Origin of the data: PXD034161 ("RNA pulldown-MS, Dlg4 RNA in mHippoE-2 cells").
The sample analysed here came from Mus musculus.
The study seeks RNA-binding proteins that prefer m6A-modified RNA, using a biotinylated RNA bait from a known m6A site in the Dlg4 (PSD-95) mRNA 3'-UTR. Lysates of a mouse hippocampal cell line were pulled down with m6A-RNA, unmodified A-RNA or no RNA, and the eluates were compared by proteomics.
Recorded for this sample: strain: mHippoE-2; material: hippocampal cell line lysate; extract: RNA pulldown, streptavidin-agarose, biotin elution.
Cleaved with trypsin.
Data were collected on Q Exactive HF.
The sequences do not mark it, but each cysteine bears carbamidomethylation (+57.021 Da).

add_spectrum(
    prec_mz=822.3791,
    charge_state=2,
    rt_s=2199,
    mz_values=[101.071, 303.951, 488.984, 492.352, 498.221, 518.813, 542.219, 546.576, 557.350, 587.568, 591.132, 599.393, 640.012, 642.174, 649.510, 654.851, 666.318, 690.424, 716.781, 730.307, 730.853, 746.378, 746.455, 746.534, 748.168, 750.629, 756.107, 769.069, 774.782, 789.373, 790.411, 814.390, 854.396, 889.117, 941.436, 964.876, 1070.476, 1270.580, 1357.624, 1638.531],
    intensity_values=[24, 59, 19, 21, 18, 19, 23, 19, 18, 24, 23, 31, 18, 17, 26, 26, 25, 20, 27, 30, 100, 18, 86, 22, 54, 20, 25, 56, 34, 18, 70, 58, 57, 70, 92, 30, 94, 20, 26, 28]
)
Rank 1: ASQSSLESSTGPSYSR, probability 90%
Modified residues: none
Intensity explained: 23%
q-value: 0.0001
Observed mass: 1642.744 Da
Order not shown by the fragments: A1-Q3, S5-L6, S9-T10, G11-R16
Peaks accounted for: Imm-Q (101.07); y6 (666.32); y8 (854.40); y9 (941.44); y10 (1070.48); y12 (1270.58); y13 (1357.62)